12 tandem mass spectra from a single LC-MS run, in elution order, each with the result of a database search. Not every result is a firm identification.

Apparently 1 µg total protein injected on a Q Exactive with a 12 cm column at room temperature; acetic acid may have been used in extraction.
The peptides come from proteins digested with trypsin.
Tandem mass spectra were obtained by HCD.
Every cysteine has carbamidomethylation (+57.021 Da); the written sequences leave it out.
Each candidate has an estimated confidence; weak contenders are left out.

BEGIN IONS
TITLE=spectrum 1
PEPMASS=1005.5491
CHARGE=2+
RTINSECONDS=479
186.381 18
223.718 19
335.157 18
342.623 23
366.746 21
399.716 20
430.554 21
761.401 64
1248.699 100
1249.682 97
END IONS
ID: TVFQRQNVANPRFYIR picked at isotope +1 [tentative, 55%]; or none of these [tentative, 45%]
Precursor neutral mass: 2009.084 Da (M+1 peak)
Fragment matches: y10 1249.682

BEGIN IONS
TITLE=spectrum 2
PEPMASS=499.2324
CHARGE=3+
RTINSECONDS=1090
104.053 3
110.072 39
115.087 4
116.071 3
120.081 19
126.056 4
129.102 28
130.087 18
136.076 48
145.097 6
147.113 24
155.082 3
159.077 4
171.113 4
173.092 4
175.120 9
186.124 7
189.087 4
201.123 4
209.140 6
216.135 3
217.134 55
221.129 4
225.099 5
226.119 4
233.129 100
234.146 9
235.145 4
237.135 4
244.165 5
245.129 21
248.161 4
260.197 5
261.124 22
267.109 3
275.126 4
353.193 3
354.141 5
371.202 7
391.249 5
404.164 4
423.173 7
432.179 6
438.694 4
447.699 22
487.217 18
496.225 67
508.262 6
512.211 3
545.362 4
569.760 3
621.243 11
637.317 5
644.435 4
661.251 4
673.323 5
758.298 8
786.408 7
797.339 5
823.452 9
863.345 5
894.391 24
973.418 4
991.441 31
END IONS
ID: PYPFPPCEHHSK [confident, 99%]
Matched intensity: 78%
Bonds covered: 9 of 11
Precursor neutral mass: 1494.675 Da
Fragment matches: imm H 110.072 | imm F 120.081 | y1-H2O 129.102 | y1-NH3 130.087 | imm Y 136.076 | y1 147.113 | y2-H2O 216.135 | PF-CO internal 217.134 | HS internal 225.099 | a2 233.129 | y2 234.146 | PF internal 245.129 | b2 261.124 | EH internal 267.109 | HH internal 275.126 | y3-H2O 353.193 | y3 371.202 | y7-H2O 2+ 438.694 | y7 2+ 447.699 | y8-H2O 2+ 487.217 | y8 2+ 496.225 | y4 508.262 | y9 2+ 569.760 | PPCEH internal 621.243 | PCEHH internal 661.251 | y6 797.339 | y7 894.391 | y8 991.441

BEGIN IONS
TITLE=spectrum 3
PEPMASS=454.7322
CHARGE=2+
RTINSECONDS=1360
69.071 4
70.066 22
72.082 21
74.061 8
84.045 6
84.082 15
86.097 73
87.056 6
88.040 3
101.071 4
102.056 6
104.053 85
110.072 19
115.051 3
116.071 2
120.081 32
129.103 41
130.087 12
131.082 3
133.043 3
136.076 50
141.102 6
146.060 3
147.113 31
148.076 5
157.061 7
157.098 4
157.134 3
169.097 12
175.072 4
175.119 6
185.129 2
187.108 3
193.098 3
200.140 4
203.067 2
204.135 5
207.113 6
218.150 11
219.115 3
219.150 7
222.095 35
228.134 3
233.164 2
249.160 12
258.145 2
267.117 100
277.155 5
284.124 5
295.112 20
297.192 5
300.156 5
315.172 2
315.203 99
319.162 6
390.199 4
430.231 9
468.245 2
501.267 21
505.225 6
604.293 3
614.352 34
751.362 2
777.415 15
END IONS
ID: MYIADPAK [confident, 99%]
Matched intensity: 74%
Bonds covered: 7 of 7
Precursor neutral mass: 907.450 Da
Fragment matches: imm P 70.066 | imm K-NH3 84.082 | imm L/I 86.097 | imm D 88.040 | imm M 104.053 | y1-H2O 129.103 | y1-NH3 130.087 | imm Y 136.076 | PA-CO internal 141.102 | y1 147.113 | IA-CO internal 157.134 | PA internal 169.097 | IA internal 185.129 | y2-H2O 200.140 | y2 218.150 | YI-CO internal 249.160 | a2 267.117 | YI internal 277.155 | ADP internal 284.124 | b2 295.112 | y3-H2O 297.192 | IAD internal 300.156 | y3 315.203 | y4 430.231 | y5 501.267 | y6 614.352 | y7 777.415

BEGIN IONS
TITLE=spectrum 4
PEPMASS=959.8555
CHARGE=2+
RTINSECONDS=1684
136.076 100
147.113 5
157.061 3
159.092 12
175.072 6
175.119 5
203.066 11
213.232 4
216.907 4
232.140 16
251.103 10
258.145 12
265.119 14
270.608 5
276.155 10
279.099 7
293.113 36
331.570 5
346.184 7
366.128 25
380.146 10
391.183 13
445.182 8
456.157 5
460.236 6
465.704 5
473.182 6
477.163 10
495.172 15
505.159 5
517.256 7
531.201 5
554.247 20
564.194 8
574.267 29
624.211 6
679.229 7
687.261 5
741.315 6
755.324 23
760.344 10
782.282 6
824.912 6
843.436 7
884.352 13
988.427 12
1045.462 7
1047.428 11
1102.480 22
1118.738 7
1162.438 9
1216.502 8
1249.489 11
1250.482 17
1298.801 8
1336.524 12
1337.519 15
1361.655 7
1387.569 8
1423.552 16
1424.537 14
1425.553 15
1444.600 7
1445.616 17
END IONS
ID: SDYESSSDYESNYDEK picked at isotope +1 [tentative, 50%]; or none of these [tentative, 50%]
Precursor neutral mass: 1917.696 Da (M+1 peak)
Fragment matches: imm Y 136.076 | y1 147.113 | a2 175.072 | b2 203.066 | DY-CO internal 251.103 | y2-H2O 258.145 | YE-CO internal 265.119 | y2 276.155 | DY internal 279.099 | YE internal 293.113 | b3 366.128 | YES internal 380.146 | y3 391.183 | b4-H2O 477.163 | b4 495.172 | y4 554.247 | b5-H2O 564.194 | y6 755.324 | y8 1047.428 | y10 1249.489 | y10 M+1 1250.482 | y11 1336.524 | y11 M+1 1337.519 | y12 1423.552

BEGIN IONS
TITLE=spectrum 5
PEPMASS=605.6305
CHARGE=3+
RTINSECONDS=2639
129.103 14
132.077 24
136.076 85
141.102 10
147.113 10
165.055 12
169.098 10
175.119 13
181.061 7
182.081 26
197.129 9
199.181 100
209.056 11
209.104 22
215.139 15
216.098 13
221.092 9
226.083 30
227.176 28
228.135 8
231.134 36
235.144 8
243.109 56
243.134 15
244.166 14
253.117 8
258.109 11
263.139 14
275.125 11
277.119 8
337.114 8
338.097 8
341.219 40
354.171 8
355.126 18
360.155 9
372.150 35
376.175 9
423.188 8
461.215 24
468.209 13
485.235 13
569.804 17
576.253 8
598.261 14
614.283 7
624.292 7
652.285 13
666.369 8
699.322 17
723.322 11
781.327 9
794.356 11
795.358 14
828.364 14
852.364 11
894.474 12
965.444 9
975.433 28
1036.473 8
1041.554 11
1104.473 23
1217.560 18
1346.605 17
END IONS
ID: LLNQELEFETHHAAY [confident, 99%]
Matched intensity: 43%
Bonds covered: 11 of 14
Precursor neutral mass: 1813.870 Da
Fragment matches: imm Y 136.076 | y1 182.081 | a2 199.181 | b2 227.176 | y2 253.117 | b3 341.219 | NQE internal 372.150 | THH internal 376.175 | y4 461.215 | LNQE internal 485.235 | y6 699.322 | y7 828.364 | y8 975.433 | y9 1104.473 | y10 1217.560 | y11 1346.605

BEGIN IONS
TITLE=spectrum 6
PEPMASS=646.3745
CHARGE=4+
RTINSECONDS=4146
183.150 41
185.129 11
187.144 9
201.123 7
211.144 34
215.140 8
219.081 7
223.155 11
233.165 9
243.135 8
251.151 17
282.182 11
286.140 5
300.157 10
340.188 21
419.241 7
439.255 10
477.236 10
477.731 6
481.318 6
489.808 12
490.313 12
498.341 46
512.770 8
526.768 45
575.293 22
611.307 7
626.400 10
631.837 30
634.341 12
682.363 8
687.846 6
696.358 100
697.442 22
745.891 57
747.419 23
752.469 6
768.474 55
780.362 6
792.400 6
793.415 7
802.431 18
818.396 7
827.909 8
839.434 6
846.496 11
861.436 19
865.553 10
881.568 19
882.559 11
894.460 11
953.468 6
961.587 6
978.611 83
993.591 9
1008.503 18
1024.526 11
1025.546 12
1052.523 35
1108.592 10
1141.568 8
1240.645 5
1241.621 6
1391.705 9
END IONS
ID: HLGDRYPNVPIEVLPLAAQPLLR picked at isotope +1 [confident, 99%]
Matched intensity: 72%
Bonds covered: 13 of 22
Precursor neutral mass: 2581.469 Da (M+1 peak)
Fragment matches: PI-CO internal 183.150 | LA internal 185.129 | PI internal 211.144 | IE-CO internal 215.140 | a2 223.155 | IE internal 243.135 | b2 251.151 | PLA internal 282.182 | LGD internal 286.140 | PIE internal 340.188 | VPIE internal 439.255 | b8 2+ 477.236 | y4-NH3 481.318 | y9 2+ 489.808 | y9 2+ M+1 490.313 | y4 498.341 | b9 2+ 526.768 | b10 2+ 575.293 | y5 626.400 | b11 2+ 631.837 | b12-NH3 2+ 687.846 | b12 2+ 696.358 | y6 697.442 | b13 2+ 745.891 | y7 768.474 | b14 2+ 802.431 | y8 881.568 | b8 953.468 | y9-NH3 961.587 | y9 978.611 | b9 1052.523 | b12 1391.705

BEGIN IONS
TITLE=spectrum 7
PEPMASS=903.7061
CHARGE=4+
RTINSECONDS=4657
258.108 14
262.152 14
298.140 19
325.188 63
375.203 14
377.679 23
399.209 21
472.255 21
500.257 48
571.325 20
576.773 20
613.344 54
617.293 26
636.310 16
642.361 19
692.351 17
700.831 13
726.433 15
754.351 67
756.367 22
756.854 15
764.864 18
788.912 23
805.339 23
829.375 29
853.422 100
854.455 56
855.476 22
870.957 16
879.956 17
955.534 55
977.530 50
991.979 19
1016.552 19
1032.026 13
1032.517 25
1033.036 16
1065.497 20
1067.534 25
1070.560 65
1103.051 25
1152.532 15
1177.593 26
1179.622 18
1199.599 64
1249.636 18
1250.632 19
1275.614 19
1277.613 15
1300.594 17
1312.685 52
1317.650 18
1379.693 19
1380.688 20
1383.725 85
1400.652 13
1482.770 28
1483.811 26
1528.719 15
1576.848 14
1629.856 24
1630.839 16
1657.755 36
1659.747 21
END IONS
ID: PAETAFHVPSDFTQEPVQFVALEDTGAILTHSR picked at isotope +1 [fairly confident, 90%]
Matched intensity: 66%
Bonds covered: 20 of 32
Precursor neutral mass: 3610.795 Da (M+1 peak)
Fragment matches: QE internal 258.108 | y2 262.152 | b3 298.140 | PVQ internal 325.188 | VQF internal 375.203 | b7 2+ 377.679 | y3 399.209 | PVQF internal 472.255 | y4 500.257 | PVQFV internal 571.325 | b11 2+ 576.773 | y5 613.344 | b6 617.293 | PVQFVA internal 642.361 | b13 2+ 700.831 | y6 726.433 | b7 754.351 | b14 2+ 764.864 | b15 2+ 829.375 | b8 853.422 | y16-NH3 2+ 870.957 | y9 955.534 | y18 2+ 977.530 | y19-H2O 2+ 1033.036 | y10 1070.560 | b11 1152.532 | y11 1199.599 | y12 1312.685 | y25 2+ 1379.693 | y13 1383.725 | b13 1400.652 | y14 1482.770 | b14 1528.719 | y15 1629.856 | b15 1657.755

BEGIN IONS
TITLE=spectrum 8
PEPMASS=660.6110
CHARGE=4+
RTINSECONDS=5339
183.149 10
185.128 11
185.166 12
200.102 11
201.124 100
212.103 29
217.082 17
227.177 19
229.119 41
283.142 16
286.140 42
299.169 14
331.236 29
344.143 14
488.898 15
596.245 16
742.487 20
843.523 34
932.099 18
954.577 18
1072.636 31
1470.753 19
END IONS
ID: DLSQTNPNAQIGDLVTQTANLIAIK picked at isotope +1 [tentative, 55%]; or none of these [tentative, 45%]
Precursor neutral mass: 2638.415 Da (M+1 peak)
Fragment matches: IA internal 185.128 | a2 201.124 | NP internal 212.103 | LI internal 227.177 | b2 229.119 | PNA internal 283.142 | IGD internal 286.140 | y3 331.236 | y7 742.487 | y8 843.523 | y9-NH3 954.577 | y10 1072.636

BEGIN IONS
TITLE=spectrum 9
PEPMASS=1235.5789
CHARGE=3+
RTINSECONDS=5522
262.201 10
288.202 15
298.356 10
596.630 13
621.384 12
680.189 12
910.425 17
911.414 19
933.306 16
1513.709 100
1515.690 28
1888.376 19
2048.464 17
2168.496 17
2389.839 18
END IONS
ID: GHVTTDAPMPGSPMYTISAYIPVMDSFGFETDLR picked at isotope +1 [tentative, 60%]; or none of these [tentative, 40%]
Precursor neutral mass: 3703.715 Da (M+1 peak)
Fragment matches: y2 288.202 | b9 910.425 | y13 1513.709

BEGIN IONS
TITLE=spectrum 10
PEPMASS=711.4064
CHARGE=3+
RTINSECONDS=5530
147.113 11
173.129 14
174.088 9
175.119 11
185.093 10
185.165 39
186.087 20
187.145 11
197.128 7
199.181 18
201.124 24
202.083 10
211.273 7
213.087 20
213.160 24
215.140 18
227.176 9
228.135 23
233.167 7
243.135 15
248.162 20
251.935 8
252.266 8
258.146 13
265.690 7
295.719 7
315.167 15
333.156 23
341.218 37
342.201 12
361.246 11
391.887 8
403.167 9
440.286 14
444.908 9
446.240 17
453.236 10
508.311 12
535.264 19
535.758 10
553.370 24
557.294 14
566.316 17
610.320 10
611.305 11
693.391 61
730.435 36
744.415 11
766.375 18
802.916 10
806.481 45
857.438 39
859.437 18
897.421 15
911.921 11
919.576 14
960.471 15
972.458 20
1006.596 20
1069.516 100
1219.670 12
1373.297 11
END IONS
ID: VIINLLESNESLIGQFLTK picked at isotope +1 [fairly confident, 95%]
Matched intensity: 34%
Bonds covered: 11 of 18
Precursor neutral mass: 2131.197 Da (M+1 peak)
Fragment matches: y1 147.113 | a2 185.165 | b2 213.160 | y2 248.162 | GQF internal 333.156 | IIN internal 341.218 | y3 361.246 | b4 440.286 | IGQF internal 446.240 | y4 508.311 | b5 553.370 | y6 693.391 | y7 806.481 | y8 919.576 | y9 1006.596

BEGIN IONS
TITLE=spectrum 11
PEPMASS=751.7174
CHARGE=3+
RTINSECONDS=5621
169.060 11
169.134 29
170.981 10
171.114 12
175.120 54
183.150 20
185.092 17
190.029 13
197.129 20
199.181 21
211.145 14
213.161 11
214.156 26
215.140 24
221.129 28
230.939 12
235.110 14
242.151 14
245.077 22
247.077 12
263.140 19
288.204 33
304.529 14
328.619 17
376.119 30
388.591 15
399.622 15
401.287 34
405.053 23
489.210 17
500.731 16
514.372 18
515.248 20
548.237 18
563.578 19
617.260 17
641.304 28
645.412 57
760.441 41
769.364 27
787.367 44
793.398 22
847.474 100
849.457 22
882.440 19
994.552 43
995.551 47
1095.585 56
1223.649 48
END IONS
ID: QIMDELGIEGATFSDMLLLR picked at isotope +1 [confident, 99%]
Matched intensity: 61%
Bonds covered: 13 of 19
Precursor neutral mass: 2252.130 Da (M+1 peak)
Fragment matches: LG internal 171.114 | y1 175.120 | a2 214.156 | FS internal 235.110 | b2 242.151 | DE internal 245.077 | MD internal 247.077 | y2 288.204 | MDE internal 376.119 | y3 401.287 | y4 514.372 | b5 617.260 | y5 645.412 | y6 760.441 | b7-H2O 769.364 | b7 787.367 | y7 847.474 | b8-H2O 882.440 | y8 994.552 | y8 M+1 995.551 | y9 1095.585 | y11 1223.649

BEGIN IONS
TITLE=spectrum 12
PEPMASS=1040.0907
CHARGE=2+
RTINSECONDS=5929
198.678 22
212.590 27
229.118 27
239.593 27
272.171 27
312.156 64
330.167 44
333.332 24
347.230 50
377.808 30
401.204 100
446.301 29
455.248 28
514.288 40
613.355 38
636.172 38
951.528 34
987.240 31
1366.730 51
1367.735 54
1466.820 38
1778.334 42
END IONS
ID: unidentified
Precursor neutral mass: 2078.167 Da